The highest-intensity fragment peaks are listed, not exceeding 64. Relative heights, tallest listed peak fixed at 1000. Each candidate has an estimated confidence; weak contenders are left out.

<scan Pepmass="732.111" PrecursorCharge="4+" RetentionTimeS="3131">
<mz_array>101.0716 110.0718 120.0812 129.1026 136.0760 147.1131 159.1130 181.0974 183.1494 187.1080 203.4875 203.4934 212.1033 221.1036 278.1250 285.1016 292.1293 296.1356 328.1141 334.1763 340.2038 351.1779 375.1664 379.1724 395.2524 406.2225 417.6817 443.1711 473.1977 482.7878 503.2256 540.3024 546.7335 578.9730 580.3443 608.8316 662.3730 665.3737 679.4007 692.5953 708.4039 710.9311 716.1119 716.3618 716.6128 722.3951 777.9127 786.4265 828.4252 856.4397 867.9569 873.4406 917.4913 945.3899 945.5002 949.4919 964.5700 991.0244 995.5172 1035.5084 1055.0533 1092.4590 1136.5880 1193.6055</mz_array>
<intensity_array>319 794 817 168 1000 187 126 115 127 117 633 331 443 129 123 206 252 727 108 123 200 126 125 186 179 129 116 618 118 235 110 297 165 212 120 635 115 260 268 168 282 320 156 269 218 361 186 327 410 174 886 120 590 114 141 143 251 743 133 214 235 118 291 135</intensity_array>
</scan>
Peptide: TGHM[Oxidation]PNYQFVYQNLHDVSVPGPRPR - 0.99
Bonds covered: 16 of 24; Organism: Homo sapiens; Residues whose order the peaks leave open: T1-G2, V17-V19, P20-R25
What each peak is:
Y immonium	136.0760
y15++	867.9569
F immonium	120.0812
H immonium	110.0718
y17++	991.0244
b3	296.1356
y11++	608.8316
b4	443.1711
y16++	917.4913
internal PN	212.1033
y21+++	828.4252
y13++	722.3951
y14++	786.4265
Q immonium	101.0716
y10++	540.3024
y19++	1136.5880
p-CH4SO++++ iso1	716.3618
y6	679.4007
y12++	665.3737
internal YQ	292.1293
y9	964.5700
y9++	482.7878
y18++	1055.0533
p-CH4SO++++ iso2	716.6128
y15+++	578.9730
internal HM[Oxidation]	285.1016
y6++	340.2038
y14-NH3++	777.9127
b4-CH4SO	379.1724
y23++++	692.5953
b9++	546.7335
p-CH4SO++++	716.1119
y20++	1193.6055
y11+++	406.2225
internal VS-CO	159.1130
internal PNY	375.1664
b3-H2O	278.1250
b8++	473.1977
b9	1092.4590
internal VS	187.1080
y6-NH3	662.3730
b8	945.3899
internal PNYQ	503.2256

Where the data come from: This sample is of Homo sapiens origin. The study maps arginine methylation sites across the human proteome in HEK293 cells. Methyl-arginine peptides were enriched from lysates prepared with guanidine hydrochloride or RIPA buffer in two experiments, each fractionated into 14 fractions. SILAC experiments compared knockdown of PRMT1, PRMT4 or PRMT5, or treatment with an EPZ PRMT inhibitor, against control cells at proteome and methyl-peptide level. Sample conditions: strain: HEK293; material: cells; method: SILAC labelling; fraction: 07. Proteolytic enzyme: trypsin. How were the ions fragmented? By HCD.